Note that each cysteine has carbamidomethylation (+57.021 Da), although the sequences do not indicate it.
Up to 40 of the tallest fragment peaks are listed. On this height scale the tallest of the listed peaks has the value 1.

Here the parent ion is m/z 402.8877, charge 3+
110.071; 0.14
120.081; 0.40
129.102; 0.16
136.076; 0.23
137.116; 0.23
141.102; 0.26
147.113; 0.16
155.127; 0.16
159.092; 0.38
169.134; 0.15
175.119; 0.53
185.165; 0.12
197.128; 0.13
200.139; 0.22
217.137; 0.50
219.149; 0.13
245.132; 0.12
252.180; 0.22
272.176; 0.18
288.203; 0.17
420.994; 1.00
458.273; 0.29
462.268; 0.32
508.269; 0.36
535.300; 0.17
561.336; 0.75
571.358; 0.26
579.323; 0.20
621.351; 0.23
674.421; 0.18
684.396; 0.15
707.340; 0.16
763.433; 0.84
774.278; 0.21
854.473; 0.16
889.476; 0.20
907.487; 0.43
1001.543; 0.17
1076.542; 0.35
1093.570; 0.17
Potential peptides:
1. LWGSPDK[Label:13C(6)15N(2)]YPK[Label:13C(6)15N(2)] (prob. 99%)
Mods: a heavy SILAC label on K7 and a heavy SILAC label on K10; Formula: C45[13C]12H83N9[15N]4O15; Mass error: -0.2 ppm; Share of listed intensity explained: 30%; Bonds covered: 5 of 9; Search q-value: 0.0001; Protein: Acetyl-CoA carboxylase 2 (ACACB, O00763); Protein positions: 1731-1740; Protein's organism: Homo sapiens; Observed mass: 1205.641 Da; Order taken from the database: G3-S4, P5-Y8
Ion assignments:
y6 763.433
y8 907.487
W immonium 159.092
y9-17 1076.542
y1-18 137.116
Y immonium 136.076
y2 252.180
y8-18 889.476
a2 272.176
y9 1093.570
y1 155.127

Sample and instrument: The sample comes from Homo sapiens. For digestion, trypsin was used. What were the spectra measured on? Orbitrap Fusion Lumos. Fragment peaks have been charge-reduced to 1+ wherever their charge could be determined.